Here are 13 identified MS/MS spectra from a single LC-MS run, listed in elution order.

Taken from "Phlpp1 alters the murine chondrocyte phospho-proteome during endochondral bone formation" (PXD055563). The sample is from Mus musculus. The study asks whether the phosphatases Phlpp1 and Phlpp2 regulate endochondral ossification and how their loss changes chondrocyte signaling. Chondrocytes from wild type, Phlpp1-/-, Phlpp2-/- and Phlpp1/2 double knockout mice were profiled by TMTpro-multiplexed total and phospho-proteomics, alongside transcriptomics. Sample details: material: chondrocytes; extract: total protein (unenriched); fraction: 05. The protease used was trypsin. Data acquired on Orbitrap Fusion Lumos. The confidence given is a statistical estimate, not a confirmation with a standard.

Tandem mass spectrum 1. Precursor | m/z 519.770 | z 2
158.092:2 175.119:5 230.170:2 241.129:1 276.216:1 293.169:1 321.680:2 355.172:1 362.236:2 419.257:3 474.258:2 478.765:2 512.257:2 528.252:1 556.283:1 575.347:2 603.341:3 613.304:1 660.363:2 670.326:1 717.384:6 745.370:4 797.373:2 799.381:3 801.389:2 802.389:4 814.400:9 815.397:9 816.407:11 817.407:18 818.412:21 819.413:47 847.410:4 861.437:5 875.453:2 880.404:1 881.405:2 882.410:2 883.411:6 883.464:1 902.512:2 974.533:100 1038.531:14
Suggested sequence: [+304.2071]-GGPSGGM[+15.9949]R - 90%
Peak annotations: 158.092 y1-NH3; 175.119 y1; 362.236 b1; 419.257 b2; 556.283 y6-CH4SO; 575.347 a4; 603.341 b4; 613.304 y7-CH4SO; 660.363 b5; 717.384 b6; 1038.531 precursor

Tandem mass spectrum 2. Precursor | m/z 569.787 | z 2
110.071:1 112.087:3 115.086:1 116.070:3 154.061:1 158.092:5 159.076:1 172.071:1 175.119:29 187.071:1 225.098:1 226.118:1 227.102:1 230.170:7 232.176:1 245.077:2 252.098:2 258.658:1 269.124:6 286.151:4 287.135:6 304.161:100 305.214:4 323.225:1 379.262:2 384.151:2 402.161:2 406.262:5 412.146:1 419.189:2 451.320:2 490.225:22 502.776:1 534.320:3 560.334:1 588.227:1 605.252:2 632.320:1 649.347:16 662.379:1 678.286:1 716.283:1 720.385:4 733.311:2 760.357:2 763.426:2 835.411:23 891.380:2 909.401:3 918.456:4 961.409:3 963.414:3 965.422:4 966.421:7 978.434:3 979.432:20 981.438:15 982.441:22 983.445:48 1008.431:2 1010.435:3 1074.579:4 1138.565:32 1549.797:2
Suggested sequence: [+304.2071]-TQDADER - 99%
Peak annotations: 112.087 immonium R-NH3; 158.092 y1-NH3; 159.076 internal DA-CO; 175.119 y1; 187.071 internal DA; 245.077 internal DE; 286.151 y2-H2O; 287.135 y2-NH3; 304.161 y2; 305.214 tag ion; 402.161 y3-NH3; 406.262 b1; 419.189 y3; 490.225 y4; 534.320 b2; 588.227 y5-NH3; 605.252 y5; 632.320 b3-NH3; 649.347 b3; 716.283 y6-NH3; 720.385 b4; 733.311 y6; 835.411 b5; 1138.565 precursor

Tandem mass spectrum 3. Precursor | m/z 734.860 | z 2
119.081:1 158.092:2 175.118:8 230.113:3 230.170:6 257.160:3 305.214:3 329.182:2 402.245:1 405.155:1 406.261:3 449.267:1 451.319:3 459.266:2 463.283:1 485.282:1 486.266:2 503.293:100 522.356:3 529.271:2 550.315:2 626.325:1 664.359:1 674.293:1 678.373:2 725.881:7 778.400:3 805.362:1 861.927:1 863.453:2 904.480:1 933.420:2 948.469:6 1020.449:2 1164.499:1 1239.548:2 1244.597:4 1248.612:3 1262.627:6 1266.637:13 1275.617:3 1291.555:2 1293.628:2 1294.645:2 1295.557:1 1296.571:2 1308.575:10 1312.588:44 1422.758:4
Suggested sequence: [+304.2071]-GSSGAGGPATC[+57.0215]SR - 90%
Peak annotations: 158.092 y1-NH3; 175.118 y1; 305.214 tag ion; 405.155 y3-NH3; 449.267 b2; 664.359 b5; 674.293 y6-NH3; 778.400 b7; 805.362 y8; 933.420 y10; 1020.449 y11

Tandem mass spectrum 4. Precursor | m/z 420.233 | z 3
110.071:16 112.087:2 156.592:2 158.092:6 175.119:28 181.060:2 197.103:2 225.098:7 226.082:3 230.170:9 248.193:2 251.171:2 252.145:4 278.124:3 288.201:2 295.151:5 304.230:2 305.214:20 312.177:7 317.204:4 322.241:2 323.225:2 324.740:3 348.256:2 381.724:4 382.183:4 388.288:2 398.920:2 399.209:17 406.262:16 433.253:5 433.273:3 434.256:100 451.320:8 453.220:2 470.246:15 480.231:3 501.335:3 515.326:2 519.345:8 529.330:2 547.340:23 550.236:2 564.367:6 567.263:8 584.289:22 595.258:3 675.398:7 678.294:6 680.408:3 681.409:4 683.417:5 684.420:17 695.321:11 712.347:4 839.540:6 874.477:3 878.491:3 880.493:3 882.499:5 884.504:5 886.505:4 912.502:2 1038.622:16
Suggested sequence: [+304.2071]-EIQNASHR - 99%
Peak annotations: 110.071 immonium H; 112.087 immonium R-NH3; 156.592 y2++; 158.092 y1-NH3; 175.119 y1; 197.103 internal SH-CO; 225.098 internal SH; 295.151 y2-NH3; 305.214 tag ion; 312.177 y2; 382.183 y3-NH3; 399.209 y3; 406.262 a1; 434.256 b1; 453.220 y4-NH3; 470.246 y4; 519.345 a2; 529.330 b2-H2O; 547.340 b2; 567.263 y5-NH3; 584.289 y5; 675.398 b3; 695.321 y6-NH3; 712.347 y6

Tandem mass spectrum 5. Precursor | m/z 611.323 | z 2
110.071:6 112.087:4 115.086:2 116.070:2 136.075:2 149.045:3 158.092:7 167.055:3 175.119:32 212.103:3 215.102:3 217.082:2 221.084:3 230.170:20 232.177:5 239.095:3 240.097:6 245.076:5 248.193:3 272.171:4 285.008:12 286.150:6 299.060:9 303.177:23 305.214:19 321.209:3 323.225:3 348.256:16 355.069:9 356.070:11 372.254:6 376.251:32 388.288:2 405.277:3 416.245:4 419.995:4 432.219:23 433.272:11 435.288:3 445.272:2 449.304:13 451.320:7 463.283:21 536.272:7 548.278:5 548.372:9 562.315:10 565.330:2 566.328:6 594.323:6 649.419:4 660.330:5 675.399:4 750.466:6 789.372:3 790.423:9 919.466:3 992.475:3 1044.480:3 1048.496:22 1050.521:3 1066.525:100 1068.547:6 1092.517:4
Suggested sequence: [+304.2071]-QEIDEQR - 99%
Peak annotations: 112.087 immonium R-NH3; 158.092 y1-NH3; 175.119 y1; 286.150 y2-NH3; 303.177 y2; 305.214 tag ion; 405.277 a1; 432.219 y3; 433.272 b1; 562.315 b2; 660.330 y5; 675.399 b3; 789.372 y6; 790.423 b4; 919.466 b5

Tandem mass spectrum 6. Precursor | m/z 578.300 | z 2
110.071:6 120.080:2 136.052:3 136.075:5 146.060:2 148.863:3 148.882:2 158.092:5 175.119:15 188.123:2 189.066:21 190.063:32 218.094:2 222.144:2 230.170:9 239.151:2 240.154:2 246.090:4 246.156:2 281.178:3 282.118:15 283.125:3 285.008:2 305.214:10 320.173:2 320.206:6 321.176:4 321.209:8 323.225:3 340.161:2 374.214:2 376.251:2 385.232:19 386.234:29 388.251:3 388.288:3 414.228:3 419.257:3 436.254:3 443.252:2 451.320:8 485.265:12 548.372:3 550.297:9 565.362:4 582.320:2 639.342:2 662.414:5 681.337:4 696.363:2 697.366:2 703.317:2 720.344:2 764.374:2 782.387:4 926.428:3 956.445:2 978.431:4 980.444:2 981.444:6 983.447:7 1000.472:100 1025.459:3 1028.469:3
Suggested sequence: [+304.2071]-MNMTQAR - 90%
Peak annotations: 158.092 y1-NH3; 175.119 y1; 246.156 y2; 305.214 tag ion; 374.214 y3; 436.254 b1; 550.297 b2; 681.337 b3; 703.317 y6-NH3; 720.344 y6; 764.374 b4-H2O; 782.387 b4

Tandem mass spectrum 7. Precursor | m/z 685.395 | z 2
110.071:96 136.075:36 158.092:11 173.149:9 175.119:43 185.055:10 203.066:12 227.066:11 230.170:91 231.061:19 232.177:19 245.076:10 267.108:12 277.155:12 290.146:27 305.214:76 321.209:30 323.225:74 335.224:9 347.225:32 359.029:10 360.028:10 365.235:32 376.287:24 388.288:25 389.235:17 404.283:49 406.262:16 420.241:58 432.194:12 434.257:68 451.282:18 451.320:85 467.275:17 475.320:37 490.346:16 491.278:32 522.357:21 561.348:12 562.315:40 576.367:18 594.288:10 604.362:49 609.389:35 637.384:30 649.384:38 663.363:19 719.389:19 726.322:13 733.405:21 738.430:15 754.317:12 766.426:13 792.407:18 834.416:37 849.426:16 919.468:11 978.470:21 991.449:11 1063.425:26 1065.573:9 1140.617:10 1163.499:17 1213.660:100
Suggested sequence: [+304.2071]-DALEGEK[+304.2071] - 99%
Peak annotations: 305.214 tag ion; 420.241 b1; 451.320 y1; 491.278 b2; 576.367 a3; 604.362 b3; 637.384 y3; 733.405 b4; 766.426 y4; 919.468 b6

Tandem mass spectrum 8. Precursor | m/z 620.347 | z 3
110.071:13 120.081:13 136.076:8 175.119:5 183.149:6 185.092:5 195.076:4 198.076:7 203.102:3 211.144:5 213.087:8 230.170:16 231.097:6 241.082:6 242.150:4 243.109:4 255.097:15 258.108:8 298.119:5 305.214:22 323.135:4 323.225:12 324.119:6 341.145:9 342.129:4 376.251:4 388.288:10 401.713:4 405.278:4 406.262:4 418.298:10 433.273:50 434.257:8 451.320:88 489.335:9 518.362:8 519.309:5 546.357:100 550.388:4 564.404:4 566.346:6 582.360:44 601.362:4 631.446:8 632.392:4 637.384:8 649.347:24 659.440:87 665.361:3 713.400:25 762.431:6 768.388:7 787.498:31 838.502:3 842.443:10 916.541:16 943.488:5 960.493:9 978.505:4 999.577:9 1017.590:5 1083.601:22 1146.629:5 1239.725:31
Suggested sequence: [+304.2071]-QLLQETEMMK[+304.2071] - 99%
Peak annotations: 203.102 internal ET-CO; 213.087 internal ET-H2O; 231.097 internal ET; 242.150 internal LQ; 258.108 internal QE; 305.214 tag ion; 405.278 a1; 433.273 b1; 451.320 y1; 518.362 a2; 546.357 b2; 582.360 y2; 631.446 a3; 659.440 b3; 713.400 y3; 787.498 b4; 842.443 y4; 916.541 b5; 943.488 y5; 999.577 b6-H2O; 1017.590 b6; 1146.629 b7

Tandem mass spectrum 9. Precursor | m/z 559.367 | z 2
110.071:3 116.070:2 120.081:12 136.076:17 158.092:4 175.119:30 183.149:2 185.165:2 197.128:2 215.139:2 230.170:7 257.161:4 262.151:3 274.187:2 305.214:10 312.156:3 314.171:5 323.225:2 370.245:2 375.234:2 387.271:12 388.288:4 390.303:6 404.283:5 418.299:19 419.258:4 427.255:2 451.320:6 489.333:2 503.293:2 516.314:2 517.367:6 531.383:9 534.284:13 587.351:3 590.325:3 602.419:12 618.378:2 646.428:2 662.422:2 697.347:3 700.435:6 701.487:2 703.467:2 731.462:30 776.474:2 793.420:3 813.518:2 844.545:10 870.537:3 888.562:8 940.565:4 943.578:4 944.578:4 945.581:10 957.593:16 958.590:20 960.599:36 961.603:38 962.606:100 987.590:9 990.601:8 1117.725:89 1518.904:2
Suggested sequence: [+304.2071]-LLAELVR - 99%
Peak annotations: 158.092 y1-NH3; 175.119 y1; 257.161 y2-NH3; 274.187 y2; 305.214 tag ion; 314.171 internal LAE; 370.245 y3-NH3; 387.271 y3; 390.303 a1; 418.299 b1; 427.255 internal LAEL; 516.314 y4; 531.383 b2; 587.351 y5; 602.419 b3; 700.435 y6; 703.467 a4; 731.462 b4; 844.545 b5; 1117.725 precursor

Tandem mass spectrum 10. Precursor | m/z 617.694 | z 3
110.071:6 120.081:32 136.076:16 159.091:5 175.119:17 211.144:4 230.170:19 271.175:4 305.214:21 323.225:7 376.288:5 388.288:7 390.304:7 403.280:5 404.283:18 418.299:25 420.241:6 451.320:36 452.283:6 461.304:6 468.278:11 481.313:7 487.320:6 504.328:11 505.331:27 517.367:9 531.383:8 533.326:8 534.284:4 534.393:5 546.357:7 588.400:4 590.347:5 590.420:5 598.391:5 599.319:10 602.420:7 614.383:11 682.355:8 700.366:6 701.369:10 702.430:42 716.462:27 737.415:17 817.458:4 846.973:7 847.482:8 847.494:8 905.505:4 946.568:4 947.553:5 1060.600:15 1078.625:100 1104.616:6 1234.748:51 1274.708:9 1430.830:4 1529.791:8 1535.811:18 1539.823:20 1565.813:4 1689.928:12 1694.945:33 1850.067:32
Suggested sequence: [+304.2071]-LLANMVYQYK[+304.2071] - 99%
Peak annotations: 136.076 immonium Y; 305.214 tag ion; 390.304 a1; 418.299 b1; 451.320 y1; 531.383 b2; 602.420 b3; 614.383 y2; 716.462 b4; 905.505 y4; 946.568 b6
Apparently also in the isolation window: [+304.2071]-LDGFPLLR, charge 2, m/z 617.88; its peaks: 175.119 y1; 533.326 b2; 590.347 b3; 702.430 y6; 737.415 b4; 817.458 y7; 947.553 b6

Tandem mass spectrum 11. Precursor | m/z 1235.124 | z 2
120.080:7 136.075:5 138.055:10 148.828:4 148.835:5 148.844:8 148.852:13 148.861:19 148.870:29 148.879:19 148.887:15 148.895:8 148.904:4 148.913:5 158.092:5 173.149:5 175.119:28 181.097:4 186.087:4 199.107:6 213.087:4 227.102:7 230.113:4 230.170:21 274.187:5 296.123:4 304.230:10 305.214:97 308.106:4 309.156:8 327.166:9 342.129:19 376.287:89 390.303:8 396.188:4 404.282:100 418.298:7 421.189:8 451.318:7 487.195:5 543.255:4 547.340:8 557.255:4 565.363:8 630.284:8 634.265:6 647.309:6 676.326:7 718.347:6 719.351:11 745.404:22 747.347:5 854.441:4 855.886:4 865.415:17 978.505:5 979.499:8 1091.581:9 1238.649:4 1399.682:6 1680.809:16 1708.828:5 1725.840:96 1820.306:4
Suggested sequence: [+304.2071]-VPEDPTQC[+57.0215]FLLFANQTER - 99%
Peak annotations: 120.080 immonium F; 158.092 y1-NH3; 175.119 y1; 305.214 tag ion; 309.156 internal PTQ-H2O; 327.166 internal PTQ; 342.129 internal PED; 376.287 a1; 404.282 b1; 421.189 internal C[+57.0215]FL; 487.195 internal PTQC[+57.0215]; 630.284 y5-NH3; 634.265 internal PTQC[+57.0215]F; 647.309 y5; 718.347 y6; 745.404 b4; 747.347 internal PTQC[+57.0215]FL; 865.415 y7; 978.505 y8; 1091.581 y9; 1238.649 y10

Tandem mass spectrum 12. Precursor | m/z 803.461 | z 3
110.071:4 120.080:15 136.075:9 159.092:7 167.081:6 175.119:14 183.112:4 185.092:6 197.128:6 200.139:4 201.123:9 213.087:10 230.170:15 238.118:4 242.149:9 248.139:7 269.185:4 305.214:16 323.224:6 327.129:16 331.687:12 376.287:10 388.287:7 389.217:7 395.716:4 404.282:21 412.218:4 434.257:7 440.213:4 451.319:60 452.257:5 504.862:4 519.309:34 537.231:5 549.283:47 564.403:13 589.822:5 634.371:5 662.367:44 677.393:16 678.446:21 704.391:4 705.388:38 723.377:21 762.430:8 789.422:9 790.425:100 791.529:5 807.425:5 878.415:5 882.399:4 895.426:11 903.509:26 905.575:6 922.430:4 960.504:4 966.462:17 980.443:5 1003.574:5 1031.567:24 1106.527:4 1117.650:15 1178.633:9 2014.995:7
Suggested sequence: [+304.2071]-EDIQIQFLPDNINIK[+304.2071] - 99%
Peak annotations: 120.080 immonium F; 185.092 internal PD-CO; 213.087 internal PD; 242.149 internal IQ; 305.214 tag ion; 327.129 internal PDN; 389.217 internal IQF; 434.257 b1; 440.213 internal LPDN; 451.319 y1; 549.283 b2; 564.403 y2; 634.371 a3; 662.367 b3; 678.446 y3; 762.430 a4; 790.425 b4; 791.529 y4; 903.509 b5; 905.575 y5; 1003.574 y6-NH3; 1031.567 b6; 1117.650 y7; 1178.633 b7

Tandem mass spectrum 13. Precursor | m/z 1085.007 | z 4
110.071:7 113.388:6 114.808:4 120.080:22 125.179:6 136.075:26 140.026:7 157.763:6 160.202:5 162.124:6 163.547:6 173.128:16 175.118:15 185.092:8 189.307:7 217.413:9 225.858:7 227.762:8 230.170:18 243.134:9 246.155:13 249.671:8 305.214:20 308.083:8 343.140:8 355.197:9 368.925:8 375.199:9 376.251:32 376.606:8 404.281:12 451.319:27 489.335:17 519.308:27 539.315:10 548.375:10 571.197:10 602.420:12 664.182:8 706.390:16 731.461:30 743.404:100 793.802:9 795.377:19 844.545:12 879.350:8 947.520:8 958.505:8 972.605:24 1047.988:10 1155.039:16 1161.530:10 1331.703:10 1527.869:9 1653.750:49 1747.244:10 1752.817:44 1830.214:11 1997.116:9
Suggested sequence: [+304.2071]-AYLM[+15.9949]FHPDNEDVLDNVDFYESLLDDSTDPASIEAR - 90%
Peak annotations: 110.071 immonium H; 120.080 immonium F; 136.075 immonium Y; 175.118 y1; 243.134 internal IE; 246.155 y2; 305.214 tag ion; 375.199 y3; 376.251 b1; 539.315 b2; 571.197 internal PDNED; 743.404 y7; 795.377 y15++; 1047.988 b15++; 1155.039 b17++; 1161.530 y11; 1653.750 b11; 1752.817 b12